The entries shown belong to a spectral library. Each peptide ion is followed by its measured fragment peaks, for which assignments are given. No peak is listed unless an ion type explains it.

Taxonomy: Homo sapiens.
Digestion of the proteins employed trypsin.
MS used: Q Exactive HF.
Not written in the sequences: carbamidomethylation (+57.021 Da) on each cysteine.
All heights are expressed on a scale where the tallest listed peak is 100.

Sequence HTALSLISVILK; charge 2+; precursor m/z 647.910
239.11 : 100 b2 | 147.11 : 69 y1 | 904.52 : 59 b9-H2O
260.20 : 57 y2 | 623.35 : 49 b6 | 1056.70 : 42 y10
805.45 : 39 b8-H2O | 1157.76 : 17 y11 | 1017.61 : 15 b10-H2O
373.28 : 15 y3 | 872.58 : 14 y8 | 638.90 : 13 parent-H2O²⁺
510.26 : 13 b5 | 736.44 : 12 b7
Probability correct: 99%

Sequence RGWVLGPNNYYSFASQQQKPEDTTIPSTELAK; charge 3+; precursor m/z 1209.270
745.41 : 100 y7 | 1401.71 : 77 y13 | 612.36 : 29 b5
1320.65 : 22 b11 | 1625.78 : 22 b14 | 499.28 : 18 b4
1840.89 : 16 b16 | 218.15 : 16 y2 | 415.18 : 15 internal PSTE
1554.76 : 13 b13 | 1157.58 : 13 b10 | 1060.58 : 13 y10
1968.95 : 13 b17 | 669.38 : 11 b6 | 1712.82 : 11 b15
2096.99 : 11 b18 | 1407.66 : 10 b12 | 994.52 : 10 b9
331.23 : 10 y3 | 1158.60 : 10 y11-NH3 | 147.11 : 9 y1
1529.81 : 9 y14 | 599.30 : 9 internal PSTELA | 528.27 : 9 internal PSTEL
257.12 : 9 internal QQ | 1555.73 : 8 y28-NH3²⁺ | 1175.60 : 7 y11
1383.68 : 7 y13-H2O | 460.27 : 6 y4 | 657.31 : 6 internal PEDTTI
2225.07 : 6 b19 | 1293.65 : 5 a11 iso1 | 959.53 : 5 y9
765.40 : 5 y14²⁺ | 1292.65 : 5 a11 | 858.49 : 5 y8
584.37 : 5 a5 | 257.16 : 5 internal QK | 1283.61 : 5 b22²⁺
Probability correct: 99%

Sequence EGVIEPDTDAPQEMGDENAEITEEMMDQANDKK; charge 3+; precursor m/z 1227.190
286.14 : 100 b3 | 187.07 : 61 b2 | 1439.61 : 48 y12
703.37 : 41 y6 | 275.21 : 35 y2 | 243.13 : 33 internal IE
500.20 : 32 internal PDTDA | 1327.06 : 31 y23²⁺ | 1080.48 : 29 y9
818.40 : 28 y7 | 399.22 : 24 b4 | 355.16 : 24 internal PQE
1209.52 : 22 y10 | 1552.69 : 22 y13 | 528.27 : 21 b5
371.23 : 21 a4 | 1338.56 : 20 y11 | 268.13 : 19 b3-H2O
1681.75 : 18 y14 | 575.31 : 18 y5 | 500.27 : 17 a5
169.06 : 17 b2-H2O | 2167.91 : 17 y19 | 381.21 : 17 b4-H2O
1576.64 : 16 y28²⁺ | 658.25 : 15 internal PQEMGD | 258.15 : 14 a3
504.28 : 14 y4 | 486.20 : 13 internal PQEM | 1214.49 : 13 y21²⁺
226.12 : 13 internal PQ | 314.13 : 13 internal PDT | 1995.84 : 11 y17
213.09 : 11 internal PD | 215.14 : 10 internal IT | 1362.57 : 10 y24²⁺
1318.55 : 10 y23-NH3²⁺ | 1027.45 : 9 b10 | 685.36 : 9 y6-H2O
Probability correct: 99%

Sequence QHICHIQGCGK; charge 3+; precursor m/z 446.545
249.10 : 100 b2-NH3 | 532.22 : 76 y5-NH3 | 421.19 : 57 y4
549.25 : 47 y5 | 658.29 : 39 b5-H2O | 662.33 : 33 y6
248.11 : 30 b2-H2O | 204.13 : 29 y2 | 659.27 : 28 b5-NH3
411.18 : 22 internal HIC | 147.11 : 20 y1 | 364.16 : 12 y3
362.18 : 12 b3-NH3 | 522.22 : 12 b4-NH3 | 799.38 : 10 y7
298.10 : 10 internal CH | 361.20 : 10 b3-H2O | 186.12 : 10 y2-H2O
521.22 : 9 b4-H2O | 242.15 : 7 internal IQ | 539.24 : 7 b4
329.65 : 7 b5-H2O²⁺ | 330.14 : 6 b5-NH3²⁺ | 480.21 : 6 y8²⁺
Probability correct: 99%

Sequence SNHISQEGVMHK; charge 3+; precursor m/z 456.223
571.30 : 100 y5 | 339.14 : 83 b3 | 147.11 : 71 y1
415.21 : 55 y3 | 284.17 : 44 y2 | 266.16 : 39 y2-H2O
452.22 : 34 b4 | 321.13 : 17 b3-H2O | 682.34 : 15 y6-H2O
322.11 : 14 b3-NH3 | 539.25 : 14 b5 | 700.34 : 12 y6
338.18 : 9 internal HIS
Probability correct: 99%

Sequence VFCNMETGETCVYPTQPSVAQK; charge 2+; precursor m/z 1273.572
629.36 : 100 y6 | 955.52 : 98 y9 | 1118.58 : 39 y10
346.21 : 19 y3 | 1478.73 : 13 y13 | 275.08 : 13 internal CN
740.40 : 11 y7-NH3 | 1664.79 : 11 y15 | 1765.85 : 10 y16
1377.68 : 9 y12 | 483.26 : 9 internal PSVAQ | 327.16 : 8 internal PTQ
652.26 : 8 b5 | 406.12 : 8 internal CNM | 275.17 : 7 y2
258.14 : 6 y2-NH3 | 422.15 : 6 internal FCN | 1894.88 : 6 y17
407.17 : 6 b3 | 535.16 : 6 internal CNME | 445.28 : 5 y4
1217.65 : 5 y11 | 309.15 : 5 internal PTQ-H2O | 308.11 : 5 internal FC
937.51 : 5 y9-H2O | 610.32 : 5 internal PTQPSV | 257.16 : 5 y2-H2O
757.42 : 5 y7 | 764.27 : 5 b6-NH3 | 247.14 : 5 b2
219.15 : 5 a2 | 532.31 : 4 y5 | 611.35 : 4 y6-H2O
355.20 : 4 internal PSVA | 553.19 : 4 internal FCNM | 858.47 : 4 y8
266.15 : 4 internal PSV-H2O | 1607.76 : 4 y14 | 521.22 : 4 b4
1068.41 : 4 b9 | 147.11 : 3 y1 | 781.30 : 3 b6
200.10 : 3 internal AQ | 375.13 : 3 internal NME | 612.34 : 3 y6-NH3
284.16 : 3 internal PSV | 1051.39 : 3 b9-NH3 | 246.09 : 3 internal NM
864.33 : 3 b7-H2O | 739.41 : 3 y7-H2O | 635.24 : 3 b5-NH3
Probability correct: 99%